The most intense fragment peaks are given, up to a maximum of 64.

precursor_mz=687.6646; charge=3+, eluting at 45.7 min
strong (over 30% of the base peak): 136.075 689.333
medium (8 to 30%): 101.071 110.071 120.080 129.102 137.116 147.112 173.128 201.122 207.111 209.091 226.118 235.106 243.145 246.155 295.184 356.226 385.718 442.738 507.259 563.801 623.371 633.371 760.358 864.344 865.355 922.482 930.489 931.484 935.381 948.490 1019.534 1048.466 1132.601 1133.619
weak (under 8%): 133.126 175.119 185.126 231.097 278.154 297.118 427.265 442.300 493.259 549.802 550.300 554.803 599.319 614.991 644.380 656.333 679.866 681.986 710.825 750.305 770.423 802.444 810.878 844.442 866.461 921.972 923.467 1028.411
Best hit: RLTYVHNELANMEEDAR
Reliability: 99%
Precursor error: -1.2 ppm | Cleavages seen: 9 of 16 | Source protein: Dipeptidyl peptidase 8 (DPP8, Q6V1X1) | Position in protein: 248-264 | Neutral mass: 2059.972 Da
What each peak is: 110.071 [imm(H)], 136.075 [imm(Y)], 175.119 [y1], 246.155 [y2], 385.718 [b6(2+)], 442.738 [b7(2+)], 507.259 [b8(2+)], 554.803 [b9-18(2+)], 563.801 [b9(2+)], 599.319 [b10(2+)], 633.371 [b5], 656.333 [b11(2+)], 681.986 [parent-17(3+)], 750.305 [y6], 770.423 [b6], 864.344 [y7], 865.355 [y7 iso1], 866.461 [b7-18], 935.381 [y8], 1048.466 [y9]

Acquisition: Biological source: Homo sapiens. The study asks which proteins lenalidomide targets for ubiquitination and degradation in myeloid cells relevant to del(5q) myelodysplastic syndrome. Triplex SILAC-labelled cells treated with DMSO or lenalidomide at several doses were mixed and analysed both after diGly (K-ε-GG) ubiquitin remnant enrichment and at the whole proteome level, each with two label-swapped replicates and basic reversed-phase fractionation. Recorded for this sample: extract: whole proteome; method: triplex SILAC (light/medium/heavy), basic reversed-phase fractionation, Q Exactive; silac mix: light lenalidomide 1 uM, medium lenalidomide 10 uM, heavy DMSO; fraction: 20. Digested with trypsin. Fragmentation by HCD.